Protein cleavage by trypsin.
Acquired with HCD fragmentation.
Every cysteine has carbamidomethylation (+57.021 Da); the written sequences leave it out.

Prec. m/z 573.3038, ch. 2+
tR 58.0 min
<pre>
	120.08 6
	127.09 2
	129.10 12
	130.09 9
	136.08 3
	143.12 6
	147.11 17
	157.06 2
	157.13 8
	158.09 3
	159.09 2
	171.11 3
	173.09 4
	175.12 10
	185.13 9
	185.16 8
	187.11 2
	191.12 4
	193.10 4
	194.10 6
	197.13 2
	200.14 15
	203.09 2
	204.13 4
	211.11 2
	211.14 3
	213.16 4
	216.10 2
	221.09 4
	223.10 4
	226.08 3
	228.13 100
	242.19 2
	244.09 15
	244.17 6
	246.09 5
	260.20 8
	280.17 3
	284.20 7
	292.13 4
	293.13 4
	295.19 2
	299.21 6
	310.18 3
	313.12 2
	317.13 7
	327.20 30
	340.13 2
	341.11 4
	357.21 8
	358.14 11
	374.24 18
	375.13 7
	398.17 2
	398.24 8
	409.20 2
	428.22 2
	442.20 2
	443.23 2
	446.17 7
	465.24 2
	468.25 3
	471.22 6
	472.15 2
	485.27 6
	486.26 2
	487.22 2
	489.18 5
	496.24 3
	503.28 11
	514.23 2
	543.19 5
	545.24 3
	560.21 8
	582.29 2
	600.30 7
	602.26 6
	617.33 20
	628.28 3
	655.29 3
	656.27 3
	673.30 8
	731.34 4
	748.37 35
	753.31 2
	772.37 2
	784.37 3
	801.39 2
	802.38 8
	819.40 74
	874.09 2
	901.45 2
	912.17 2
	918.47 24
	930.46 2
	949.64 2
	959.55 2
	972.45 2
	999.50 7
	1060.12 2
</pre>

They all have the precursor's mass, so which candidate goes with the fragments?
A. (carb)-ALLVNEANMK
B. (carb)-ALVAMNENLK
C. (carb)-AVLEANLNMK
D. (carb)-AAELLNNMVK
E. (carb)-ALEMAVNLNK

Option B. Compare the matched b and y ions: 4 for A, 13 for B, 4 for C, 3 for D and 6 for E.

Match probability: 99%
Annotation: 129.10 y(1)-H2O, 130.09 y(1)-NH3, 143.12 int. VA-CO, 147.11 y(1), 171.11 int. VA, 185.16 int. LV-CO, 200.14 a(2), 203.09 int. AM, 213.16 int. LV, 216.10 int. NE-CO, 226.08 int. NE-H2O, 228.13 b(2), 242.19 y(2)-H2O, 244.09 int. NE, 246.09 int. MN, 260.20 y(2), 284.20 int. LVA, 299.21 a(3), 317.13 int. AMN, 327.20 b(3), 340.13 int. NEN-H2O, 357.21 y(3)-NH3, 358.14 int. NEN, 374.24 y(3), 375.13 int. MNE, 398.24 b(4), 446.17 int. AMNE, 471.22 int. NENL, 485.27 y(4)-H2O, 486.26 y(4)-NH3, 489.18 int. MNEN, 503.28 y(4), 600.30 y(5)-NH3, 617.33 y(5), 731.34 y(6)-NH3, 748.37 y(6), 772.37 b(7), 801.39 y(7)-H2O, 802.38 y(7)-NH3, 819.40 y(7), 901.45 y(8)-NH3, 918.47 y(8), 999.50 b(9)